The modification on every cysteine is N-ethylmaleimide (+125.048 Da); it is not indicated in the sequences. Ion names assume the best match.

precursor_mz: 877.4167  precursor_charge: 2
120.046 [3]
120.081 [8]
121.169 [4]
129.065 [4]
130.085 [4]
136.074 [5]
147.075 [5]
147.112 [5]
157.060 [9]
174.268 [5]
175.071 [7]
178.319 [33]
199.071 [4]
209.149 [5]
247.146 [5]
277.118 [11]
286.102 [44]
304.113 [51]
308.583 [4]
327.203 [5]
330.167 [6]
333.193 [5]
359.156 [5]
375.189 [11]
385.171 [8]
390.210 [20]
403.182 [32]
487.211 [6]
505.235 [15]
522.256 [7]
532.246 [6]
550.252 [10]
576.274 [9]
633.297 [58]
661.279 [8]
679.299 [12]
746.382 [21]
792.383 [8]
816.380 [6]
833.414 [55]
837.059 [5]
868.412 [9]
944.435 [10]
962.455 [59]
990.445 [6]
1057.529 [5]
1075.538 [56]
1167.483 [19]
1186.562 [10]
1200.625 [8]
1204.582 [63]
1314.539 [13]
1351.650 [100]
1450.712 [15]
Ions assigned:
147.11 y1
333.19 y2
390.21 y3
505.24 y4
576.27 y5
633.30 y6
746.38 y7
833.41 y8
962.46 y9
1075.54 y10
1204.58 y11
1351.65 y12
1450.71 y13
175.07 b2
304.11 b3
403.18 b4
550.25 b5
679.30 b6
792.38 b7
130.09 y1-NH3
816.38 y8-NH3
944.44 y9-H2O
1057.53 y10-H2O
1186.56 y11-H2O
157.06 b2-H2O
286.10 b3-H2O
385.17 b4-H2O
532.25 b5-H2O
661.28 b6-H2O
990.45 b9-H2O
147.08 a2
375.19 a4
522.26 a5
868.41 precursor-H2O(2+)
129.07 int. GA
247.15 int. VF
277.12 int. FE
330.17 int. LES
120.08 immonium F
Proposed sequence: SSEVFELESIGADGWK
Assignment confidence: very high, 99%
Also possible: none
Modifications: none; Molecular formula: C78H116N18O28; Monoisotopic mass: 1752.8206 Da; Precursor error: -1.0 ppm; Explained intensity: 86%; Cleavages seen: 14 of 15; Order not shown by the fragments: none

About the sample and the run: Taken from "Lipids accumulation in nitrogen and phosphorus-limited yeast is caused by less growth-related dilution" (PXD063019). The study covers Yarrowia lipolytica and Rhodotorula toruloides. The protease used was trypsin. Tandem mass spectra were obtained by HCD.